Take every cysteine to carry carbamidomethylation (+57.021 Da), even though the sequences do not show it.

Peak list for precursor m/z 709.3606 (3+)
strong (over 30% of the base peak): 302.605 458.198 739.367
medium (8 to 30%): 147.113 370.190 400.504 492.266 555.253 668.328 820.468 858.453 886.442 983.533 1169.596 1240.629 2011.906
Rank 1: RGEDPLAFAGEYGSRPLYK, 0.99
Mods: none
Elemental formula: C96H144N26O29
Calculated monoisotopic mass: 2125.0593 Da
Explained intensity: 80%
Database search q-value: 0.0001
Protein: Eukaryotic translation initiation factor 3 subunit L (ASPBRDRAFT_65600, A0A1L9UJP0)
Neutral mass: 2125.060 Da
Stretches of unproven order: R1-D4, G10-E11, G13-Y18
Fragment ions:
* 147.113 = y(1)
* 370.190 = b(7)²⁺
* 458.198 = b(4)
* 492.266 = y(8)²⁺
* 555.253 = b(5)
* 668.328 = b(6)
* 739.367 = b(7)
* 820.468 = y(7)
* 886.442 = b(8)
* 983.533 = y(8)
* 1169.596 = y(10)
* 1240.629 = y(11)

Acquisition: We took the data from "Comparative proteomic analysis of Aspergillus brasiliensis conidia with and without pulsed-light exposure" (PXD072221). The sample material stems from Aspergillus brasiliensis CBS 101740. Recorded for this sample: strain: CBS 101740; material: conidia; treatment: untreated control; dose: 0 J/cm2. Protease for the digest: trypsin. The mass spectrometer used for acquisition was Q Exactive HF.